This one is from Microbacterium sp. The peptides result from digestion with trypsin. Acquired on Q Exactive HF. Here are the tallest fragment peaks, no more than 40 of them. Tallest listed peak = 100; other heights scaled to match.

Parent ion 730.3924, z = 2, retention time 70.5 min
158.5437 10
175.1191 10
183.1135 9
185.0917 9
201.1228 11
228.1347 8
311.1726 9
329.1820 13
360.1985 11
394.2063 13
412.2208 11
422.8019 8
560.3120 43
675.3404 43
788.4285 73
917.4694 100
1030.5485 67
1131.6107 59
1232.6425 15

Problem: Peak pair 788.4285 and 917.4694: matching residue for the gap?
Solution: It works out to 129.0409, which fits glutamate (E) (residue mass 129.0426).

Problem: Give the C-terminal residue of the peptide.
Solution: The residue is arginine (R).

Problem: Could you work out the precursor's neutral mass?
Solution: 1458.770 Da, which is the difference m/z − 1.00728 multiplied by 2.

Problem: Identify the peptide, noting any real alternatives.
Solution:
- AGVTTLELDTVANR (prob. 99%)

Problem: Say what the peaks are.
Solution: 175.1191 -> y1 | 183.1135 -> internal VT-H2O | 201.1228 -> internal VT | 228.1347 -> b3 | 311.1726 -> b4-H2O | 329.1820 -> b4 | 360.1985 -> y3 | 412.2208 -> b5-H2O | 560.3120 -> y5 | 675.3404 -> y6 | 788.4285 -> y7 | 917.4694 -> y8 | 1030.5485 -> y9 | 1131.6107 -> y10 | 1232.6425 -> y11